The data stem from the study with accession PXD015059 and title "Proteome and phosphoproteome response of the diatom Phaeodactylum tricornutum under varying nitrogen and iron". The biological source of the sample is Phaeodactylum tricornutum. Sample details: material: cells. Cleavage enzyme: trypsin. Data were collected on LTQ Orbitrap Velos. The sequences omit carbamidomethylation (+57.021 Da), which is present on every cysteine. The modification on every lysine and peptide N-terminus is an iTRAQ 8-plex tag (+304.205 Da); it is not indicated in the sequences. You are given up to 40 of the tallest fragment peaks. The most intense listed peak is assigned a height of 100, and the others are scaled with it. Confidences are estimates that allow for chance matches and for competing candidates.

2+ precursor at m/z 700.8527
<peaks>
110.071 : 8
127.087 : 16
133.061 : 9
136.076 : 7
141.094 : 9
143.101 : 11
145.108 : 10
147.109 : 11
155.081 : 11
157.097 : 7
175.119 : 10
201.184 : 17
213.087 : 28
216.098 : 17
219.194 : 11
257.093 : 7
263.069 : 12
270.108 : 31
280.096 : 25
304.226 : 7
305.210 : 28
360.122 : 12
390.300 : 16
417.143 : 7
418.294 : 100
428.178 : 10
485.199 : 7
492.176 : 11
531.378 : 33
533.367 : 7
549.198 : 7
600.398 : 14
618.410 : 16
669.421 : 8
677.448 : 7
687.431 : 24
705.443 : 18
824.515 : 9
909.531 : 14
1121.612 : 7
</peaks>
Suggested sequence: ILSSFGPDM(+15.99)N (confidence 99%)
Formula: C54[13C]7H97N14[15N]O20S; Monoisotopic mass: 1399.6960 Da; Precursor error: -3.7 ppm; Matched intensity: 78%; Source protein: Isocitrate dehydrogenase (NADP(+)) (PHATRDRAFT_45017, B7FVA8); Position in protein: 802-811; Taxon: Phaeodactylum tricornutum
Ion assignments: 418.294 = b1, 531.378 = b2, 270.108 = internal GPD, 213.087 = internal PD, 305.210 = tag ion, 280.096 = y2, 687.431 = b4-18, 705.443 = b4, 216.098 = y2-64, 618.410 = b3, 390.300 = a1, 127.087 = internal GP-28, 600.398 = b3-18, 909.531 = b6, 263.069 = y2-17, 360.122 = internal PDM(+15.99), 155.081 = internal GP, 492.176 = y4, 428.178 = y4-64, 133.061 = y1, 417.143 = internal GPDM(+15.99), 549.198 = y5, 677.448 = a4, 1121.612 = b8, 485.199 = y5-64